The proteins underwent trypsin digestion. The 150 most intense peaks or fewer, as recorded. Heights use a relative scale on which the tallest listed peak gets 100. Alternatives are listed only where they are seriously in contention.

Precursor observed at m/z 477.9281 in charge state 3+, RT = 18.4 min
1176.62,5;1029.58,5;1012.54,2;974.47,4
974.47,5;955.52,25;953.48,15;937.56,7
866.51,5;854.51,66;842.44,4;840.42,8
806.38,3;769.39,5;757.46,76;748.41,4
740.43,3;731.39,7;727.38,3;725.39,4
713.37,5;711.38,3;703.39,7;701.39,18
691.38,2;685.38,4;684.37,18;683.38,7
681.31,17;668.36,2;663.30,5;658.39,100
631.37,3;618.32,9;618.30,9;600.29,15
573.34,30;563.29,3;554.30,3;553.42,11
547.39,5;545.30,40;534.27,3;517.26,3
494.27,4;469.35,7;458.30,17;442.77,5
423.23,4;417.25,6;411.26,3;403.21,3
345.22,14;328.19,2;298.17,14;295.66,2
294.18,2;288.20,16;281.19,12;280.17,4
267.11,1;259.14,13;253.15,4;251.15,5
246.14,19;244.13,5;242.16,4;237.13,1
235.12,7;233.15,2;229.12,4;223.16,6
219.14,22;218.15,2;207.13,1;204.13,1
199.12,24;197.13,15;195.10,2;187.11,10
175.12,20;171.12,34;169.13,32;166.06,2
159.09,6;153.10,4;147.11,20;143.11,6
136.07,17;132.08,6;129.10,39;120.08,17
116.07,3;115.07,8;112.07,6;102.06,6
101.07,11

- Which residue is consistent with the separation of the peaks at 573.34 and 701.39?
  That is a gap of 128.05, so it matches glutamine (Q) (residue mass 128.06).

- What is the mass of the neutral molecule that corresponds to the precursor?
  1430.762 Da; that is (m/z − 1.00728) times 3.

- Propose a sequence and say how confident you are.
  PAPHGGTLQDLVAR (secure)

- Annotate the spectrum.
  573.34 y5 | 955.52 y9-17 | 175.12 y1 | 701.39 y6 | 684.37 y6-17 | 458.30 y4 | 600.29 b7-18 | 345.22 y3 | 101.07 immonium Q | 618.30 b7 | 703.39 a8 | 731.39 b8 | 683.38 y6-18 | 713.37 b8-18 | 1029.58 y10 | 974.47 b10 | 685.38 y6-17 13C | 403.21 b4 | 517.26 b6 | 1012.54 y10-17 | 328.19 y3-17

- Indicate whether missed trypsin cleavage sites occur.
  Missed cleavages: none.

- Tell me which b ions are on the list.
  b4, b6, b7, b8 and b10.

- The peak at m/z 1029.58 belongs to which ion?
  The ion y10 accounts for m/z 1029.58: the last 10 residues (GGTLQDLVAR), charge 1+.